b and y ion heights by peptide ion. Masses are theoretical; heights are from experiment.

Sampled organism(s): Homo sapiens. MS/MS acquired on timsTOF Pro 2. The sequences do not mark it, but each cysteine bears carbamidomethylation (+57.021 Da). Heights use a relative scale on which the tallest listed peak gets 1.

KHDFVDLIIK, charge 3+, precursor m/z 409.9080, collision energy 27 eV
260.197 0.21 [y2]
266.161 1.00 [b2]
371.680 0.04 [b6^2+]
373.281 0.11 [y3]
381.188 0.26 [b3]
428.222 0.23 [b7^2+]
486.365 0.24 [y4]
528.257 0.28 [b4]
601.392 0.18 [y5]
627.325 0.23 [b5]
700.460 0.08 [y6]
742.352 0.17 [b6]
847.529 0.32 [y7]
855.436 0.17 [b7]
968.520 0.12 [b8]

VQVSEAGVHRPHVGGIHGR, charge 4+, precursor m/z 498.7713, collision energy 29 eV
596.326 0.36 [y6]
611.837 0.98 [y11^2+]
661.371 0.72 [y12^2+]
689.882 0.70 [y13^2+]
695.395 0.40 [y7]
725.400 0.62 [y14^2+]
789.922 0.62 [y15^2+]
833.438 1.00 [y16^2+]
907.463 0.08 [b9]
929.506 0.08 [y9]

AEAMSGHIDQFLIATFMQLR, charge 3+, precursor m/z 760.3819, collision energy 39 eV
272.124 0.13 [b3]
288.203 0.10 [y2]
398.213 0.18 [y6^2+]
403.165 0.11 [b4]
416.262 0.14 [y3]
490.197 0.11 [b5]
520.727 0.24 [b10^2+]
547.218 0.09 [b6]
547.302 0.47 [y4]
594.261 0.30 [b11^2+]
650.803 0.17 [b12^2+]
684.277 0.25 [b7]
694.370 0.15 [y5]
707.345 0.13 [b13^2+]
742.864 0.18 [b14^2+]
795.418 1.00 [y6]
797.361 0.11 [b8]
798.434 0.09 [y13^2+]
866.455 0.94 [y7]
895.475 0.17 [y15^2+]
912.388 0.12 [b9]
938.991 0.17 [y16^2+]
979.539 0.15 [y8]
1004.511 0.16 [y17^2+]
1040.029 0.15 [y18^2+]
1040.447 0.37 [b10]
1053.013 0.09 [b19^2+]
1092.623 0.11 [y9]
1104.551 0.14 [y19^2+]
1187.515 0.20 [b11]
1239.692 0.06 [y10]
1300.599 0.09 [b12]
1413.683 0.09 [b13]
1484.720 0.11 [b14]
1595.861 0.03 [y13]

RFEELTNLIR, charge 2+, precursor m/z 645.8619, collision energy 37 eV
288.203 0.62 [y2]
401.287 0.64 [y3]
433.219 0.79 [b3]
562.262 0.62 [b4]
616.378 0.66 [y5]
675.346 0.74 [b5]
729.462 1.00 [y6]
776.394 0.43 [b6]
858.504 0.63 [y7]
890.437 0.54 [b7]
987.547 0.47 [y8]
1003.521 0.29 [b8]
1116.605 0.68 [b9]
1134.615 0.22 [y9]

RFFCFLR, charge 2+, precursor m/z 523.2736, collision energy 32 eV
288.203 0.17 [y2]
435.271 0.20 [y3]
451.245 0.10 [b3]
595.302 0.28 [y4]
611.276 1.00 [b4]
742.370 0.37 [y5]
758.344 0.71 [b5]
871.428 0.17 [b6]
889.439 0.48 [y6]